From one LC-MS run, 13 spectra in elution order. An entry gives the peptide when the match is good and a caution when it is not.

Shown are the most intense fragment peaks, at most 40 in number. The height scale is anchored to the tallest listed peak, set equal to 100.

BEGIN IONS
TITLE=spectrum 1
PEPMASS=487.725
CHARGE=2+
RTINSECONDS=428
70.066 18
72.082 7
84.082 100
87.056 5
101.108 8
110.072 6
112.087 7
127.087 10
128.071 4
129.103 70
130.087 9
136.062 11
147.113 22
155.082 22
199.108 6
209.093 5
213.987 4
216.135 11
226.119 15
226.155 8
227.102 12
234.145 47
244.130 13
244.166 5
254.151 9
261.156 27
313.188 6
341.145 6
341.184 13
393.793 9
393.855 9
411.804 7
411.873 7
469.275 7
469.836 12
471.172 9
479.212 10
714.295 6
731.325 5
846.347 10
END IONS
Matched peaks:
| m/z | ion |
|---|---|
| 147.113 | y1 +K |
| 261.156 | y2 +N |
| 731.325 | y6 |
| 846.347 | y7 +D |
| 244.130 | b2 +KD |
| 714.295 | b6 |
| 129.103 | y1-H2O |
| 130.087 | y1-NH3 |
| 226.119 | b2-H2O |
| 227.102 | b2-NH3 |
| 471.172 | b4-NH3 |
| 101.108 | a1 |
| 216.135 | a2 |
| 479.212 | precursor-NH3++ |
| 341.145 | internal-PEN |
| 70.066 | immonium P |
| 84.082 | immonium K-NH3 |
| 87.056 | immonium N |
Interpretation: KDEDPENK
Chance of being right: 0.99
Protein match: Protein Red (IK, Q13123) | Taxon: Homo sapiens

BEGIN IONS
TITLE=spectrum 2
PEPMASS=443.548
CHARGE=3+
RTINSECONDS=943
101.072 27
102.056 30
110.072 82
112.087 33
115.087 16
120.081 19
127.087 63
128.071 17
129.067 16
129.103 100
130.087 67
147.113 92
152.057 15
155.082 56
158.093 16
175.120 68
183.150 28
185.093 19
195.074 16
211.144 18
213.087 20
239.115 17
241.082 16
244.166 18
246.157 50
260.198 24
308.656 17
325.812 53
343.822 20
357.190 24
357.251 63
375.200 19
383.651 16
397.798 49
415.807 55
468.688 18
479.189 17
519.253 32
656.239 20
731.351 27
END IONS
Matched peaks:
| m/z | ion |
|---|---|
| 147.113 | y1 +K |
| 260.198 | y2 +L |
| 357.251 | y3 +P |
| 656.239 | b5 |
| 129.103 | y1-H2O |
| 130.087 | y1-NH3 |
| 241.082 | b2-NH3 |
| 479.189 | b4-NH3 |
| 383.651 | b6-H2O++ |
| 101.072 | a1 |
| 102.056 | immonium E |
| 110.072 | immonium H |
Interpretation: QETHC[+57.0215]QSTPLK
Chance of being right: 0.90
Protein match: Anillin (ANLN, Q9NQW6) | Taxon: Homo sapiens

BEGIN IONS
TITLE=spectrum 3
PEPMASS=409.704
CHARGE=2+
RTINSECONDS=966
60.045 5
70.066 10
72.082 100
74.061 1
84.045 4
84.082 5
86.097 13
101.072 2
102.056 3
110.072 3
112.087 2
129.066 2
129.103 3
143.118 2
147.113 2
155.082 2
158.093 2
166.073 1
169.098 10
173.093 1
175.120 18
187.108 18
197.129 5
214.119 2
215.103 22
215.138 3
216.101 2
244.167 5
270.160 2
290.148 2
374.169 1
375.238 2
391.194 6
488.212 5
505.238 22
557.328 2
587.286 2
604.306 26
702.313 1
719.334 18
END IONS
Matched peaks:
| m/z | ion |
|---|---|
| 175.120 | y1 +R |
| 290.148 | y2 +D |
| 391.194 | y3 +T |
| 505.238 | y4 +N |
| 604.306 | y5 +V |
| 719.334 | y6 +D |
| 215.103 | b2 +VD |
| 158.093 | y1-NH3 |
| 374.169 | y3-NH3 |
| 488.212 | y4-NH3 |
| 702.313 | y6-NH3 |
| 187.108 | a2 |
| 214.119 | internal-VN |
| 72.082 | immonium V |
| 74.061 | immonium T |
| 112.087 | immonium R-NH3 |
Interpretation: VDVNTDR
Chance of being right: 0.99
Protein match: 45 kDa calcium-binding protein (SDF4, Q9BRK5) | Taxon: Homo sapiens

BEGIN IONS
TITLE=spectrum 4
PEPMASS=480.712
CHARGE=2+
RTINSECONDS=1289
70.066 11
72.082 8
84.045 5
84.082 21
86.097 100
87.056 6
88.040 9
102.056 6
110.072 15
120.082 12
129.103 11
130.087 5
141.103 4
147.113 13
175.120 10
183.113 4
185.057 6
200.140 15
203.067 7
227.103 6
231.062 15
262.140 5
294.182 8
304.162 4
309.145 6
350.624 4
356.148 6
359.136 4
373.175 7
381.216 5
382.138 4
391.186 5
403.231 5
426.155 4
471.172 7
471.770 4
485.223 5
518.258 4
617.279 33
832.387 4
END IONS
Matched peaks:
| m/z | ion |
|---|---|
| 147.113 | y1 +K |
| 262.140 | y2 +D |
| 391.186 | y3 +E |
| 617.279 | y5 +PE |
| 309.145 | y5++ |
| 231.062 | b2 +DD |
| 129.103 | y1-H2O |
| 130.087 | y1-NH3 |
| 373.175 | y3-H2O |
| 88.040 | a1 |
| 203.067 | a2 |
| 227.103 | internal-PE |
| 356.148 | internal-PEE |
| 471.172 | internal-PEED |
| 70.066 | immonium P |
| 84.045 | immonium E-H2O |
| 84.082 | immonium K-NH3 |
| 86.097 | immonium L/I |
| 102.056 | immonium E |
Interpretation: DDIPEEDK
Chance of being right: 0.99
Protein match: Protein FRG1 (FRG1, Q14331) | Taxon: Homo sapiens

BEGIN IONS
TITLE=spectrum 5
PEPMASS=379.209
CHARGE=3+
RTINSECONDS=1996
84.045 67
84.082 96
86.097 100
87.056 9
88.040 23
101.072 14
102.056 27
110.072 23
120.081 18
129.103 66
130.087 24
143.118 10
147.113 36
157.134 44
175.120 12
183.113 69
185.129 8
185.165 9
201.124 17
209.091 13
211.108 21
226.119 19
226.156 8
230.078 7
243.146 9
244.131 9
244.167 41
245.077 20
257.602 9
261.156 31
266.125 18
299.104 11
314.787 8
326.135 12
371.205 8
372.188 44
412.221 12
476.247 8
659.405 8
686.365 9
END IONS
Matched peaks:
| m/z | ion |
|---|---|
| 147.113 | y1 +K |
| 244.167 | y2 +P |
| 412.221 | y7++ |
| 476.247 | y9++ +GA |
| 185.129 | b2 +AL |
| 129.103 | y1-H2O |
| 130.087 | y1-NH3 |
| 226.156 | y2-H2O |
| 157.134 | a2 |
| 266.125 | internal-GAH |
| 84.045 | immonium E-H2O |
| 84.082 | immonium K-NH3 |
| 86.097 | immonium L/I |
| 102.056 | immonium E |
| 110.072 | immonium H |
Interpretation: ALGAHLEAEPK
Chance of being right: 0.99
Protein match: Gamma-taxilin (TXLNG, Q9NUQ3) | Taxon: Homo sapiens

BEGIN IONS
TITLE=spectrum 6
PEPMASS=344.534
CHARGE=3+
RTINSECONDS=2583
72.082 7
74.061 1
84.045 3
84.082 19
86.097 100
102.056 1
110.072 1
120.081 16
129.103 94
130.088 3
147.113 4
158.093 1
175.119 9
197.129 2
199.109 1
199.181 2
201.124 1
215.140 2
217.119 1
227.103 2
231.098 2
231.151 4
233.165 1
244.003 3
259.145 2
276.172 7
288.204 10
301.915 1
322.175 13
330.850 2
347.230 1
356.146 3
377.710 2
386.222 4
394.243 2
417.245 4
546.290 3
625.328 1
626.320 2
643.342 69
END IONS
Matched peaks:
| m/z | ion |
|---|---|
| 175.119 | y1 +R |
| 288.204 | y2 +L |
| 417.245 | y3 +E |
| 546.290 | y4 +E |
| 643.342 | y5 +P |
| 322.175 | y5++ |
| 386.222 | y6++ +K |
| 158.093 | y1-NH3 |
| 625.328 | y5-H2O |
| 626.320 | y5-NH3 |
| 377.710 | y6-NH3++ |
| 233.165 | a2 |
| 199.109 | internal-PE-CO |
| 227.103 | internal-PE |
| 276.172 | internal-FK |
| 356.146 | internal-PEE |
| 84.045 | immonium E-H2O |
| 84.082 | immonium K-NH3 |
| 86.097 | immonium L/I |
| 102.056 | immonium E |
| 120.081 | immonium F |
Interpretation: IFKPEELR
Chance of being right: 0.99

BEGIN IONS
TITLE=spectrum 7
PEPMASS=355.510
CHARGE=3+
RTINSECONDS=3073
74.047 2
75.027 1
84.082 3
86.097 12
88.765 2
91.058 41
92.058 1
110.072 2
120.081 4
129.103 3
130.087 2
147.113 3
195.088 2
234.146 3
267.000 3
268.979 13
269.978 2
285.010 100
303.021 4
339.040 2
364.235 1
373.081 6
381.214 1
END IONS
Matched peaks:
| m/z | ion |
|---|---|
| 147.113 | y1 +K |
| 234.146 | y2 +S |
| 381.214 | y3 +F |
| 195.088 | b2 +GH |
| 129.103 | y1-H2O |
| 130.087 | y1-NH3 |
| 84.082 | immonium K-NH3 |
| 86.097 | immonium L/I |
| 110.072 | immonium H |
| 120.081 | immonium F |
Interpretation: GHFDNLFSK
Chance of being right: 0.90
Protein match: Protein MIS12 homolog (MIS12, Q9H081) | Taxon: Homo sapiens

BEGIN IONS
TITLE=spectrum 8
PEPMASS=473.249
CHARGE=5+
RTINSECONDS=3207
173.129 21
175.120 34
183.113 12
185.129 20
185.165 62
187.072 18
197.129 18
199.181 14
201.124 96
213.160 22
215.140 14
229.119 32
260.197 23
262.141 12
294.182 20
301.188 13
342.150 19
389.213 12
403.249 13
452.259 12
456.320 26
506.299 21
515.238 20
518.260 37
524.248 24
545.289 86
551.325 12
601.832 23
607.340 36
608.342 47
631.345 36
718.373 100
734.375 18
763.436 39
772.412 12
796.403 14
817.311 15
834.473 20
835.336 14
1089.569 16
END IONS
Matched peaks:
| m/z | ion |
|---|---|
| 294.182 | y2 +FK |
| 197.129 | y3++ +V |
| 452.259 | y7++ |
| 1089.569 | y9 +GE |
| 545.289 | y9++ |
| 601.832 | y10++ +I |
| 213.160 | b2 +VL |
| 524.248 | b10++ |
| 515.238 | b10-H2O++ |
| 185.165 | a2 |
Interpretation: VLDASGHHETLIGEEQRPVFK
Chance of being right: 0.90
Protein match: KICSTOR complex protein ITFG2 (ITFG2, Q969R8) | Taxon: Homo sapiens

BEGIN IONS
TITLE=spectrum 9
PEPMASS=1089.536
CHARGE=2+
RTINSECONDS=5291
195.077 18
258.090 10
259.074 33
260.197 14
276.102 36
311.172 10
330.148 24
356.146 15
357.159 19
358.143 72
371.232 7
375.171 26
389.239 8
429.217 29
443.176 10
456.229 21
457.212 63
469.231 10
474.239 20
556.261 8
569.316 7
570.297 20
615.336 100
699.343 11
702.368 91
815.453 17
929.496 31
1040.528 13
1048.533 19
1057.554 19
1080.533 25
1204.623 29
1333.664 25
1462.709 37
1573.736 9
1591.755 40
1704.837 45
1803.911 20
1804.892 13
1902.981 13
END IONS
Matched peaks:
| m/z | ion |
|---|---|
| 260.197 | y2 +LK |
| 389.239 | y3 +E |
| 615.336 | y5 +PE |
| 702.368 | y6 +S |
| 815.453 | y7 +I |
| 929.496 | y8 +N |
| 1057.554 | y9 +Q |
| 1204.623 | y10 +F |
| 1333.664 | y11 +E |
| 1462.709 | y12 +E |
| 1591.755 | y13 +E |
| 1704.837 | y14 +L |
| 1803.911 | y15 +V |
| 1902.981 | y16 +V |
| 276.102 | b2 +QM[+15.9949] |
| 375.171 | b3 +V |
| 474.239 | b4 +V |
| 371.232 | y3-H2O |
| 1040.528 | y9-NH3 |
| 1573.736 | y13-H2O |
| 258.090 | b2-H2O |
| 259.074 | b2-NH3 |
| 311.172 | b3-CH4SO |
| 357.159 | b3-H2O |
| 358.143 | b3-NH3 |
| 456.229 | b4-H2O |
| 457.212 | b4-NH3 |
| 569.316 | b5-H2O |
| 570.297 | b5-NH3 |
| 699.343 | b6-NH3 |
| 1080.533 | precursor-H2O++ |
| 356.146 | internal-PEE |
| 443.176 | internal-SPEE |
| 469.231 | internal-PEEL |
Interpretation: QM[+15.9949]VVLEEEFQNISPEELK
Chance of being right: 0.99
Protein match: Glia maturation factor gamma (GMFG, O60234) | Taxon: Homo sapiens

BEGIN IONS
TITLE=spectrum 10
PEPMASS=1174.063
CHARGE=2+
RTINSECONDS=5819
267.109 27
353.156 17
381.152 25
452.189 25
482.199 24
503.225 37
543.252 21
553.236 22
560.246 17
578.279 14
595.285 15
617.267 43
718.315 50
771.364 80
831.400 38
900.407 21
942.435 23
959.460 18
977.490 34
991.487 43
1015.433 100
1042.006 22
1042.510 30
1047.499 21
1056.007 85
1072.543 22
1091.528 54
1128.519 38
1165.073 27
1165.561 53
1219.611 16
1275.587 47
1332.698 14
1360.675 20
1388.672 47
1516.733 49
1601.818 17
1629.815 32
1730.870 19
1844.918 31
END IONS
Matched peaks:
| m/z | ion |
|---|---|
| 503.225 | y4 |
| 560.246 | y5 +G |
| 617.267 | y6 +G |
| 718.315 | y7 +T |
| 831.400 | y8 +L |
| 959.460 | y9 +Q |
| 1072.543 | y10 +L |
| 1219.611 | y11 +F |
| 1332.698 | y12 +L |
| 543.252 | b5 |
| 771.364 | b7 +LD |
| 900.407 | b8 +E |
| 1015.433 | b9 +D |
| 1128.519 | b10 +L |
| 1275.587 | b11 +F |
| 1388.672 | b12 +L |
| 1516.733 | b13 +Q |
| 1629.815 | b14 +L |
| 1730.870 | b15 +T |
| 1844.918 | b17 +GG |
| 991.487 | b18++ +H |
| 1056.007 | b19++ +E |
| 1091.528 | b20++ +A |
| 942.435 | y9-NH3 |
| 1047.499 | b19-NH3++ |
| 1360.675 | a12 |
| 1601.818 | a14 |
| 1165.561 | precursor-NH3++ |
| 267.109 | internal-HE |
| 353.156 | internal-TGGH |
| 381.152 | internal-GGHE |
Interpretation: ARGEELDEDLFLQLTGGHEAF
Chance of being right: 0.99
Protein match: Fermitin family homolog 3 (FERMT3, Q86UX7) | Taxon: Homo sapiens

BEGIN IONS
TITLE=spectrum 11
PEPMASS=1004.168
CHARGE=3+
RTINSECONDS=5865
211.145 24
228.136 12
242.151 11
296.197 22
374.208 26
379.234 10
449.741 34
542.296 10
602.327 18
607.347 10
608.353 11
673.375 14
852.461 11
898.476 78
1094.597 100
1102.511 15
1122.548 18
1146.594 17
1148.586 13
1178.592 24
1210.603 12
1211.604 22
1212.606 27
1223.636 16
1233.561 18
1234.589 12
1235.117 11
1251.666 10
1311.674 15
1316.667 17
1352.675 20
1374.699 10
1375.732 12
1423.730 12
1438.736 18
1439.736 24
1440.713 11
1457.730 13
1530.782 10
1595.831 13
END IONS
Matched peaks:
| m/z | ion |
|---|---|
| 602.327 | y5 |
| 673.375 | y6 +A |
| 898.476 | y8 +PQ |
| 449.741 | y8++ |
| 1094.597 | y10 +PV |
| 1223.636 | y11 +E |
| 1352.675 | y12 +E |
| 1423.730 | y13 +A |
| 1234.589 | y22++ |
| 1102.511 | b11 |
| 1233.561 | b12 +M |
| 1440.713 | y27-NH3++ |
| 211.145 | internal-PL |
| 242.151 | internal-LQ |
Interpretation: LLGSDGSPLM[+15.9949]DMLQLAEEPVPQAGQELR
Chance of being right: 0.80
Lower-ranked matches: LLGSDGSPLMDM[+15.9949]LQLAEEPVPQAGQELR (prob. 0.05)
Protein match: Nicotinate phosphoribosyltransferase (NAPRT, Q6XQN6) | Taxon: Homo sapiens

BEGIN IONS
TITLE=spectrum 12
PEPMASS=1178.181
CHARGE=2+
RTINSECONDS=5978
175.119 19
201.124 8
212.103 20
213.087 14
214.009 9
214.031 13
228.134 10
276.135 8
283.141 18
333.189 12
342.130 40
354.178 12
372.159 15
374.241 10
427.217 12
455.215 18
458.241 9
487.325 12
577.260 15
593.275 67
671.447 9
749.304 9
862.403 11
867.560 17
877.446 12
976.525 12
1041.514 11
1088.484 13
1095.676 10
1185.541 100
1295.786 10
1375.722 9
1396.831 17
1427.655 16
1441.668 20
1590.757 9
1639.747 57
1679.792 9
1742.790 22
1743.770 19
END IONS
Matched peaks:
| m/z | ion |
|---|---|
| 374.241 | y3 +NLK |
| 487.325 | y4 +I |
| 671.447 | y6 +AI |
| 867.560 | y8 +PV |
| 1095.676 | y10 +DL |
| 1295.786 | y12 +SL |
| 1396.831 | y13 +T |
| 276.135 | b3 +GFA |
| 1375.722 | b14 |
| 458.241 | b5-H2O |
Interpretation: GFATVLAEAVTSLDLPVAIINLK
Chance of being right: 0.90

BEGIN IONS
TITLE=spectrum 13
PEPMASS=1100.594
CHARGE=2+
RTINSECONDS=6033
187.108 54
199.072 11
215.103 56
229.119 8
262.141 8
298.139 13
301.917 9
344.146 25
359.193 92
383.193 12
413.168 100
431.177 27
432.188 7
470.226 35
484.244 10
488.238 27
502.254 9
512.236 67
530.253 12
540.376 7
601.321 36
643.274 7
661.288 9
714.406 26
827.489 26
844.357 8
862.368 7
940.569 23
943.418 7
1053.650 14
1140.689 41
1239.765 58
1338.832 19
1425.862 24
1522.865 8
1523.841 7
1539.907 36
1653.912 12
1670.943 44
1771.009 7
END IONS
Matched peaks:
| m/z | ion |
|---|---|
| 262.141 | y2 +DK |
| 359.193 | y3 +P |
| 488.238 | y4 +E |
| 601.321 | y5 +L |
| 714.406 | y6 +I |
| 827.489 | y7 +L |
| 940.569 | y8 +L |
| 1053.650 | y9 +L |
| 1140.689 | y10 +S |
| 1239.765 | y11 +V |
| 1338.832 | y12 +V |
| 1425.862 | y13 +S |
| 1539.907 | y14 +N |
| 1670.943 | y15 +M |
| 215.103 | b2 +DV |
| 344.146 | b3 +E |
| 431.177 | b4 +S |
| 530.253 | b5 +V |
| 661.288 | b6 +M |
| 862.368 | b8 +NS |
| 470.226 | y4-H2O |
| 1522.865 | y14-NH3 |
| 1653.912 | y15-NH3 |
| 413.168 | b4-H2O |
| 512.236 | b5-H2O |
| 643.274 | b6-H2O |
| 844.357 | b8-H2O |
| 943.418 | b9-H2O |
| 187.108 | a2 |
| 502.254 | a5 |
| 229.119 | internal-VE |
Interpretation: DVESVMNSVVSLLLILEPDK
Chance of being right: 0.99
Protein match: Eukaryotic translation initiation factor 3 subunit M (EIF3M, Q7L2H7) | Taxon: Homo sapiens

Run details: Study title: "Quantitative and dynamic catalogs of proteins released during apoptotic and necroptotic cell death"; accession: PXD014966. Sample from Homo sapiens. The sample: time: 7 h; method: label-free. The peptides result from digestion with trypsin. Dissociation method: HCD.